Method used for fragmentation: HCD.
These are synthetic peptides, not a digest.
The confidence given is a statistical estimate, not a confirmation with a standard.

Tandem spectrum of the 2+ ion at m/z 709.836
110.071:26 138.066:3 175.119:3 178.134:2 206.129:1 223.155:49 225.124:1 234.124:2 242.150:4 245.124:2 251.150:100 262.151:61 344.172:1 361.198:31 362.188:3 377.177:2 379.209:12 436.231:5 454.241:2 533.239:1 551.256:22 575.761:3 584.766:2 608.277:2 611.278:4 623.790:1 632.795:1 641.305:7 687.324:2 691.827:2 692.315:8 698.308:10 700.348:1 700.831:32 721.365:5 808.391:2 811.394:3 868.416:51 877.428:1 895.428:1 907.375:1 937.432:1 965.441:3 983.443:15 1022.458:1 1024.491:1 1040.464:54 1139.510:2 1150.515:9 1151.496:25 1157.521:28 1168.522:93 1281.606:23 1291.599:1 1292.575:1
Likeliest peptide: HLQGDGLSSFDSR 99%
Elemental formula: C59H91N19O22 | Monoisotopic mass: 1417.6586 Da | Bonds covered: 12 of 12 | Measured neutral mass: 1417.657 Da
Ions assigned: 110.071 -> immonium H, 175.119 -> y1, 223.155 -> a2, 242.150 -> internal-LQ, 245.124 -> y2-NH3, 251.150 -> b2, 262.151 -> y2, 361.198 -> b3-H2O, 377.177 -> y3, 379.209 -> b3, 436.231 -> b4, 551.256 -> b5, 575.761 -> y11-H2O²⁺, 584.766 -> y11²⁺, 608.277 -> b6, 611.278 -> y5, 632.795 -> y12-NH3²⁺, 641.305 -> y12²⁺, 698.308 -> y6, 700.831 -> p-H2O²⁺, 721.365 -> b7, 808.391 -> b8, 811.394 -> y7, 868.416 -> y8, 895.428 -> b9, 983.443 -> y9, 1022.458 -> y10-H2O, 1024.491 -> b10-H2O, 1040.464 -> y10, 1139.510 -> b11-H2O, 1150.515 -> y11-H2O, 1151.496 -> y11-NH3, 1157.521 -> b11, 1168.522 -> y11, 1281.606 -> y12